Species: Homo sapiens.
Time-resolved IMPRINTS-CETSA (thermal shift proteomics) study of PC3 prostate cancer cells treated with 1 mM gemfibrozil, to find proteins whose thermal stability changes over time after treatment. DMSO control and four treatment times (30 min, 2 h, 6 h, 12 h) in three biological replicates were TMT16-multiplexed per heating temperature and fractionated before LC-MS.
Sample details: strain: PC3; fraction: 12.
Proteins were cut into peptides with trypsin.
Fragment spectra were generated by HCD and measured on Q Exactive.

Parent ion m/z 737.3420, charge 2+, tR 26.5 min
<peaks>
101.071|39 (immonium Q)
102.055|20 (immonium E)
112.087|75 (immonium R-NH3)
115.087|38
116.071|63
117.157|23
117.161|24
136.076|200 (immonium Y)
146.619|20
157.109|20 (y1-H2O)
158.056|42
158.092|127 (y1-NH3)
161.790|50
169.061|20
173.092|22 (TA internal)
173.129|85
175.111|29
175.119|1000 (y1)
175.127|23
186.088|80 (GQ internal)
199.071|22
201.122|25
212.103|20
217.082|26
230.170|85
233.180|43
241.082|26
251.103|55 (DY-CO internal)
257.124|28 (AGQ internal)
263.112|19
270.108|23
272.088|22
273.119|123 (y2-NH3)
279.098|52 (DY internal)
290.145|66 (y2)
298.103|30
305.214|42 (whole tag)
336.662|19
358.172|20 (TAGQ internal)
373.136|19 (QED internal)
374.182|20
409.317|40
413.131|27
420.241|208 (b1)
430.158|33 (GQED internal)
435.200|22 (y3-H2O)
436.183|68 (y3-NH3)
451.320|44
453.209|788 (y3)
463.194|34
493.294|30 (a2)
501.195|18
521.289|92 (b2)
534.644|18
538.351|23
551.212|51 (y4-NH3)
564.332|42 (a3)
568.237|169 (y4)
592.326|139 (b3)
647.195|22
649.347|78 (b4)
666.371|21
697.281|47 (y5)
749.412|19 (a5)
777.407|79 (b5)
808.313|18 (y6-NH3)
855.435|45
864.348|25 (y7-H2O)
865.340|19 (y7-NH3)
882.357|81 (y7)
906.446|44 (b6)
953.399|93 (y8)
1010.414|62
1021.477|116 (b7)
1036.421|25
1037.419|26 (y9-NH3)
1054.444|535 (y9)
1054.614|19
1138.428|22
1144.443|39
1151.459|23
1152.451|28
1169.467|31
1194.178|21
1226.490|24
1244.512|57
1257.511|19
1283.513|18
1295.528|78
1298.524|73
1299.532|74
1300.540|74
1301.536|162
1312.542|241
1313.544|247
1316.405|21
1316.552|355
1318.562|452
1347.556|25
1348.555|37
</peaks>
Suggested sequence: [TMTpro]-DTAGQEDYDR
Conf.: 0.99
Runners-up: none
Formula: C54[13C]7H93N15[15N]2O25 | Monoisotopic mass: 1472.6704 Da | Precursor error: -0.7 ppm | Explained intensity: 59% | Cleavages seen: 9 of 9 | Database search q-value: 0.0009 | Termini: one end was not made by the enzyme